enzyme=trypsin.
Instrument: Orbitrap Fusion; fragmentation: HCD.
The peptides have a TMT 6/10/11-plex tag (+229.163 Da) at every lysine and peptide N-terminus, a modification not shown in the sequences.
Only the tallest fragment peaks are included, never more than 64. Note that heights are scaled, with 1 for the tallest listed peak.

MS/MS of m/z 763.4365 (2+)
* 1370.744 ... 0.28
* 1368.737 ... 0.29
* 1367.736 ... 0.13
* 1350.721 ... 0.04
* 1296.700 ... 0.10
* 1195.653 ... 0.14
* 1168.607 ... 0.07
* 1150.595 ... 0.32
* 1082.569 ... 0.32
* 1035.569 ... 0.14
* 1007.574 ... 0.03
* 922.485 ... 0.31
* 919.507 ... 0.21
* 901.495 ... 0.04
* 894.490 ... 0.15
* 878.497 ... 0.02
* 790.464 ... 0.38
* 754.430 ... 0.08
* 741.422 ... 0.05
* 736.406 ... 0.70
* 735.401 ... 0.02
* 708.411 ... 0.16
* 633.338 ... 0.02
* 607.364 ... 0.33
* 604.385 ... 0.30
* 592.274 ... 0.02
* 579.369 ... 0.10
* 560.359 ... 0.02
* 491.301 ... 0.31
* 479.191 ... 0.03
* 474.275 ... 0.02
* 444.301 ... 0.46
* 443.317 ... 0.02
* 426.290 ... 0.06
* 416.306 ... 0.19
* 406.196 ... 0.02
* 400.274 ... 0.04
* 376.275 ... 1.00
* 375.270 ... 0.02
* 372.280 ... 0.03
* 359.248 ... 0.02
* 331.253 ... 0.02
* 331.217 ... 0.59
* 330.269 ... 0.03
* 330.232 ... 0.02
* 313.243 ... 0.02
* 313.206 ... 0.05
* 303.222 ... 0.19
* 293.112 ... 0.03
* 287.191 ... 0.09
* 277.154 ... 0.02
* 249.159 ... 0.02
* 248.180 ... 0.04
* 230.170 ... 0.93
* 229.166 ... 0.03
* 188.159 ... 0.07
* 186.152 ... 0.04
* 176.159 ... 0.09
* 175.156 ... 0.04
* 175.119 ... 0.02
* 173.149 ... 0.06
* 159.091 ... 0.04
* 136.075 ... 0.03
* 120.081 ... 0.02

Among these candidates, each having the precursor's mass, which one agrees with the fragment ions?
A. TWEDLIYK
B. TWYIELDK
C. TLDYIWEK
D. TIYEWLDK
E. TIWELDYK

Candidate D: TIYEWLDK.

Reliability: confident
Ion assignments:
376.275 → y1
491.301 → y2
604.385 → y3
790.464 → y4
919.507 → y5
1082.569 → y6
1195.653 → y7
331.217 → b1
444.301 → b2
607.364 → b3
736.406 → b4
922.485 → b5
1035.569 → b6
1150.595 → b7
359.248 → y1-NH3
474.275 → y2-NH3
901.495 → y5-H2O
426.290 → b2-H2O
303.222 → a1
416.306 → a2
579.369 → a3
708.411 → a4
894.490 → a5
1007.574 → a6
754.430 → p-H2O^2
249.159 → int IY-CO
277.154 → int IY
293.112 → int YE
406.196 → int IYE
479.191 → int YEW
592.274 → int IYEW
136.075 → immonium Y
159.091 → immonium W
230.170 → cleaved tag